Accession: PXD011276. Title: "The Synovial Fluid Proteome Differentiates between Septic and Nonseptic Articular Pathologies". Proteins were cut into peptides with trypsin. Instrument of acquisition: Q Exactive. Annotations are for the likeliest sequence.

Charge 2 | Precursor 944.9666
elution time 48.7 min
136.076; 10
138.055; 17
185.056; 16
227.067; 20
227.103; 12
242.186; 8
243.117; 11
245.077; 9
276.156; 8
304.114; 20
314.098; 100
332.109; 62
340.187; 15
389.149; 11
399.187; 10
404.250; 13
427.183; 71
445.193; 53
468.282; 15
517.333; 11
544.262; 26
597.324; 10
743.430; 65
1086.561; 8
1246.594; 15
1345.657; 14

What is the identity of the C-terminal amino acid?
Lysine, written K.

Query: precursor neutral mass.
Neutral mass = 2 × (m/z − 1.00728) = 1887.919 Da.

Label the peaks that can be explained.
b3-H2O 314.098
b4-H2O 427.183
y6 743.430
b3 332.109
b4 445.193
b5 544.262
a3 304.114
b2-H2O 227.067
int. PEL 340.187
y10 1246.594
int. PELK 468.282
y11 1345.657
y3 404.250
int. PE 227.103
y4 517.333
int. VC(cam)E 389.149
int. PELKE 597.324
b2 245.077
int. LK 242.186
y9 1086.561
y2 276.156

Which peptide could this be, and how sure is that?
(ac)-SDSLVVC(cam)EVDPELKEK (high, 99%)

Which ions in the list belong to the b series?
b2, b3, b4 and b5.

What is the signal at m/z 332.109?
m/z 332.109 represents b3, namely the first 3 residues (SDS), charge 1+.

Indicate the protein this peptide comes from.
Glia maturation factor gamma (GMFG, A0A3Q2HNJ9), residues 80 to 95.

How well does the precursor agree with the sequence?
Error +2.7 ppm vs. calculated m/z 944.9641.